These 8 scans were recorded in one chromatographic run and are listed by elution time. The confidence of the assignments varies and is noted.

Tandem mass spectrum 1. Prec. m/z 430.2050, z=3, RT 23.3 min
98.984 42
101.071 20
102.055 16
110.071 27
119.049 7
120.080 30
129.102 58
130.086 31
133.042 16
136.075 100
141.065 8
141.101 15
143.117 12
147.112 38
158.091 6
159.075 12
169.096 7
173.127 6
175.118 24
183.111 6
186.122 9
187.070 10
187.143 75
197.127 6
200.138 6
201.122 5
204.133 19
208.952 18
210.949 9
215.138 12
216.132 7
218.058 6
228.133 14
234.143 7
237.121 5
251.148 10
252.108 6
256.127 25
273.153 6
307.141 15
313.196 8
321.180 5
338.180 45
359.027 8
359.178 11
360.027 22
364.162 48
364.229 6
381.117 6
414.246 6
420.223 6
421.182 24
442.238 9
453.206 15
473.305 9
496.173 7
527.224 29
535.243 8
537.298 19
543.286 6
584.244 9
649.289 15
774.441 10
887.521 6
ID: [+57.0215]-SKFDNLYGC[+57.0215]K, probability 0.60; else SK[+57.0215]FDNLYGC[+57.0215]K, probability 0.10
Too few site-determining ions to place the modification firmly.
Peaks accounted for (first sequence):
136.075 Y immonium
129.102 y1-H2O
364.162 y3
147.112 y1
130.086 y1-NH3
120.080 F immonium
527.224 y4
256.127 b2-NH3
133.042 C(cam) immonium
649.289 b5
307.141 y2
535.243 b4
420.223 b3
273.153 b2
381.117 internal YGC[+57.0215]

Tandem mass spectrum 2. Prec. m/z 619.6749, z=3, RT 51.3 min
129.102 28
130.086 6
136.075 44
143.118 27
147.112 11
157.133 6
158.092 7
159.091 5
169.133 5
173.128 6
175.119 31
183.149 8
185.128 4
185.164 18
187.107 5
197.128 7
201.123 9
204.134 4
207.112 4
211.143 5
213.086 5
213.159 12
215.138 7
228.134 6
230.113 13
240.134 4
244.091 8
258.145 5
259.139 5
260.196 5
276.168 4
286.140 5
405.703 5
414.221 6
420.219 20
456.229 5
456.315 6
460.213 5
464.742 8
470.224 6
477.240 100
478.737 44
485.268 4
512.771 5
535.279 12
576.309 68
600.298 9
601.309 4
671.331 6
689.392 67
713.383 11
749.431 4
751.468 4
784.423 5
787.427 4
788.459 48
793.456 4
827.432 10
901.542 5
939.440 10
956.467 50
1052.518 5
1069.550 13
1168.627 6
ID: [+57.0215]-LDKADINEIVLVGGSTR, probability 0.35; else LD[+57.0215]KADINEIVLVGGSTR, probability 0.35
Too few site-determining ions to place the modification firmly.
Peaks accounted for (first sequence):
477.240 y5
576.309 y6
689.392 y7
956.467 b8
788.459 y8
478.737 b8 2+
175.119 y1
143.118 a1
420.219 y4
185.164 internal IV-CO
1069.550 b9
213.159 internal IV
535.279 b9 2+
713.383 b6
827.432 b7
939.440 b8-NH3
600.298 b5
244.091 internal NE
158.092 y1-NH3
470.224 b8-NH3 2+
1168.627 b10
228.134 internal IN
901.542 y9
259.139 y2-NH3
460.213 y5-NH3
405.703 b7-NH3 2+
286.140 b2
1052.518 b9-NH3
258.145 a2
485.268 b4
276.168 y2

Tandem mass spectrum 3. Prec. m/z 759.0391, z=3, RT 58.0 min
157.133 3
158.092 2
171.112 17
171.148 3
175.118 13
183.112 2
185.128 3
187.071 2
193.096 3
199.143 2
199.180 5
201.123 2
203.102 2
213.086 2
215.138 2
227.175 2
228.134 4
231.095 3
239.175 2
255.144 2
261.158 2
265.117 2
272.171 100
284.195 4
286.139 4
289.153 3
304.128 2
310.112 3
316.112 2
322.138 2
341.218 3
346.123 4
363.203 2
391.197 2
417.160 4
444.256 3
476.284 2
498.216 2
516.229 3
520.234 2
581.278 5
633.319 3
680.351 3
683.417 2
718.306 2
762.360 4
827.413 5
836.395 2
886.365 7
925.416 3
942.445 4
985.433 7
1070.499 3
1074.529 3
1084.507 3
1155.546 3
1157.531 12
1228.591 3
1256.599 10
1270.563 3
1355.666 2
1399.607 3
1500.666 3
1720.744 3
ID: GILGYTEDAVVSQDFVH[+57.0215]DPR, probability 0.50; else GILGYTEDAVVSQDFVHD[+57.0215]PR, probability 0.25
Too few site-determining ions to place the modification firmly.
Peaks accounted for (first sequence):
272.171 y2
171.112 b2
175.118 y1
1157.531 y9
1256.599 y10
827.413 y6
199.180 internal IL-CO
581.278 y4
346.123 internal TED
762.360 y13-H2O 2+
417.160 internal TEDA
286.139 internal DAV
942.445 y7
284.195 b3
310.112 internal H[+57.0215]D
171.148 internal VV-CO
925.416 y7-NH3
341.218 b4
1070.499 y8
680.351 y5
231.095 internal TE
265.117 internal YT
199.143 internal VV
255.144 y2-NH3
187.071 internal DA
1355.666 y11
316.112 internal EDA
322.138 internal GYT
227.175 internal IL
304.128 internal GYT-H2O
213.086 internal DP
203.102 internal TE-CO
158.092 y1-NH3

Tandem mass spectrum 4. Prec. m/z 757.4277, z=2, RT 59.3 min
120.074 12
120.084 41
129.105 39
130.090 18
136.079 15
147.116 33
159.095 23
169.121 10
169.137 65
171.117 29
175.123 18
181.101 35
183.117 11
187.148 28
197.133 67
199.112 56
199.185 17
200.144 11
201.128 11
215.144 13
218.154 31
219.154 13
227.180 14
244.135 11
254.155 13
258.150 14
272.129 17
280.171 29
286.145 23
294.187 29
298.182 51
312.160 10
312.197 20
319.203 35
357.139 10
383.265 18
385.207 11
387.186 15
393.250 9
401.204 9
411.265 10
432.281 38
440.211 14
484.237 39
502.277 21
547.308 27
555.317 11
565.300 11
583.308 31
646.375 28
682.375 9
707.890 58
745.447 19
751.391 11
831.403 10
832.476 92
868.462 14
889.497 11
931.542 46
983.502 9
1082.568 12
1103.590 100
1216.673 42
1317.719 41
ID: VPTID[+57.0215]VSVVDLTAK, probability 0.90
Modified residues: carbamidomethylation on D5
Molecular formula: C67H116N16O23
Calculated mass: 1512.8399 Da
Matched intensity: 40%
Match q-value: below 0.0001
Residues the ladder does not order: L11-K14
Peaks accounted for:
1103.590 y10
832.476 y8
707.890 y13 2+
931.542 y9
1216.673 y11
1317.719 y12
484.237 internal PTID[+57.0215]
432.281 y4
583.308 b5
646.375 y6
547.308 y5
745.447 y7
387.186 internal TID[+57.0215]
1082.568 b10
565.300 b5-H2O
385.207 internal ID[+57.0215]V
751.391 b7-H2O
393.250 b4-H2O
401.204 internal SVVD
682.375 b6

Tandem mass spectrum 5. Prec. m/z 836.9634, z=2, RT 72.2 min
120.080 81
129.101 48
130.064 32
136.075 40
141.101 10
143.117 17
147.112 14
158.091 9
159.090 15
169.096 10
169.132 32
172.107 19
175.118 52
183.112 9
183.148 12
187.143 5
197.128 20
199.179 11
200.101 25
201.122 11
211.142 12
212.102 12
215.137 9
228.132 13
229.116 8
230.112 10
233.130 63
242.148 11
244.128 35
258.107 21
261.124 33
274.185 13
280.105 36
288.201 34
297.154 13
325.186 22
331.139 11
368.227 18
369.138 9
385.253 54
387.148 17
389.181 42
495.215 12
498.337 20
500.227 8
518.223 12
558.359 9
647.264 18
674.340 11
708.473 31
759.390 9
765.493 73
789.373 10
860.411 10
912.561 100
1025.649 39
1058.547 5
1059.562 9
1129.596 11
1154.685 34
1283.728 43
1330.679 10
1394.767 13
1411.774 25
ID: M[+15.9949]LQEEIFGPILPIR picked at isotope +1, probability 0.99
Modified residues: oxidation on M1
Molecular formula: C77H126N18O21S
Calculated mass: 1670.9066 Da
Matched intensity: 63%
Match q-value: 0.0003
Residues the ladder does not order: M1-L2, P9-I10
Peaks accounted for:
912.561 y8
120.080 F immonium
765.493 y7
233.130 a2
385.253 y3
175.118 y1
1283.728 y11
389.181 b3
1025.649 y9
288.201 y2
1154.685 y10
261.124 b2
708.473 y6
1411.774 y12
325.186 b3-CH4SO
258.107 internal QE
197.128 b2-CH4SO
498.337 y4
647.264 b5
368.227 y3-NH3
387.148 internal QEE
1394.767 y12-NH3
518.223 b4
211.142 internal PI
183.148 internal PI-CO
242.148 internal LQ
230.112 internal QE-CO
369.138 internal QEE-H2O
158.091 y1-NH3
500.227 internal LQEE

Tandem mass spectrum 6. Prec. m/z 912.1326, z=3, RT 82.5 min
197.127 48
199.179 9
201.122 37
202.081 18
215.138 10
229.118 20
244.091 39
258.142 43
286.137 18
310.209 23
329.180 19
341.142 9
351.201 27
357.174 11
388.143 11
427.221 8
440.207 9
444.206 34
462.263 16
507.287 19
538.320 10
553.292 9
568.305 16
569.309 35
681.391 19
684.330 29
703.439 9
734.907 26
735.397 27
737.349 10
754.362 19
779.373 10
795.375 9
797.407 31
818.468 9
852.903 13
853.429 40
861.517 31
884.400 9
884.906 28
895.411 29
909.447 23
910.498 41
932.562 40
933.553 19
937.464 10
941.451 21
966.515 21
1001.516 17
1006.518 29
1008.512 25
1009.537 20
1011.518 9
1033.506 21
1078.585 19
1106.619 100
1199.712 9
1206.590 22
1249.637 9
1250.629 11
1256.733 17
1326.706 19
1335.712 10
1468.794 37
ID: SLQDIIAILGM[+15.9949]DELSED[+57.0215]DKLTVSR, probability 0.20; else SLQDIIAILGM[+15.9949]DELSE[+57.0215]DDKLTVSR, probability 0.20
Too few site-determining ions to place the modification firmly.
Peaks accounted for (first sequence):
201.122 b2
444.206 b4
1206.590 y10
329.180 b3
462.263 y4
818.468 y7
703.439 y6
884.400 y15 2+

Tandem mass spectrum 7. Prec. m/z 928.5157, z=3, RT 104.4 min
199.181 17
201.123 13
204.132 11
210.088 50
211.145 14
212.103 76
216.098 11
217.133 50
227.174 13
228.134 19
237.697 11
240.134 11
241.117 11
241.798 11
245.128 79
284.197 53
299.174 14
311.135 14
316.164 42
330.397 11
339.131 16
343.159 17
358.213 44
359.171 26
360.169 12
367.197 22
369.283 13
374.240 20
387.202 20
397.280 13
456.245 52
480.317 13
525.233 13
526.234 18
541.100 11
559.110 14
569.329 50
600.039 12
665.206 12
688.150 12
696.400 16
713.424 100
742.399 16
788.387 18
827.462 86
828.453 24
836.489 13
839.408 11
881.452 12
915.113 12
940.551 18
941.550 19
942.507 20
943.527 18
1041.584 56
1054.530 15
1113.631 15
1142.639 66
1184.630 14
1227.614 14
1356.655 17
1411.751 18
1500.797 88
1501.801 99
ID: GDIGLLLTAAPFLPNFTTLNPLENLK picked at isotope +1, probability 0.55; else GDIGLLLTAAPFLPN[+0.9840]FTTLNPLENLK, probability 0.35
Either deamidation, or the instrument picked a heavier isotope.
Peaks accounted for (first sequence):
713.424 y6
1501.801 y13 13C
1500.797 y13
827.462 y7
1142.639 y10
1041.584 y9
284.197 internal IGL
456.245 b5
569.329 b6
358.213 internal PFL
316.164 internal APF
359.171 internal PNF
387.202 internal AAPF
374.240 y3
941.550 y8 13C
940.551 y8
343.159 b4
742.399 y13-NH3 2+
696.400 y6-NH3
836.489 b9-H2O
397.280 internal IGLL
240.134 internal AAP

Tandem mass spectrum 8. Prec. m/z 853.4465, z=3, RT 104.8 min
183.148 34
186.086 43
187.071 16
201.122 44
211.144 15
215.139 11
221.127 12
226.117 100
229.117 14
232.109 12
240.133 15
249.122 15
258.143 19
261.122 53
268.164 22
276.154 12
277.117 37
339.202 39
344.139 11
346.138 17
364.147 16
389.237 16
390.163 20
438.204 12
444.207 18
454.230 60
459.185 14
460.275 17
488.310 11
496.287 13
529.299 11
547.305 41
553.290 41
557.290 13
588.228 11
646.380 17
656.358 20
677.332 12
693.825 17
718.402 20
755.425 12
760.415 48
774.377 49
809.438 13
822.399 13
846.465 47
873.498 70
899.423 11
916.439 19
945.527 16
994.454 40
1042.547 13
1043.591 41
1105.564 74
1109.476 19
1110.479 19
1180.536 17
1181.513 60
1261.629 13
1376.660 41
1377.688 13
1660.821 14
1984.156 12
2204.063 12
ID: GQPQIDVTFDIDANGILNVSAIEK picked at isotope +1, probability 0.85
Modified residues: none
Molecular formula: C112H181N29O39
Calculated mass: 2556.3071 Da
Matched intensity: 28%
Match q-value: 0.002
Residues the ladder does not order: G1-Q2, P3-I16, N18-V19, E23-K24
Peaks accounted for:
873.498 y8
454.230 internal PQID
760.415 y7
186.086 b2
553.290 internal PQIDV
547.305 y5
339.202 internal PQI
258.143 y2-H2O
346.138 internal TFD-H2O
460.275 y4
389.237 y3
364.147 internal TFD
822.399 b8-NH3
276.154 y2
529.299 y5-H2O

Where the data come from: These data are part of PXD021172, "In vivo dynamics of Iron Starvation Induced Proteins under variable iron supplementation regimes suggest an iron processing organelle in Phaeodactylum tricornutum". The sample originates from Phaeodactylum tricornutum. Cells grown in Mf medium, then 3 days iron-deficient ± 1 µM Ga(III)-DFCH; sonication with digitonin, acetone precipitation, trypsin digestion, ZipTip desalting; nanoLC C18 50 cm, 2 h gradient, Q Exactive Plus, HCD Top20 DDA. Recorded for this sample: material: cells. Enzymatic digestion was performed using trypsin. Instrument | Q Exactive Plus.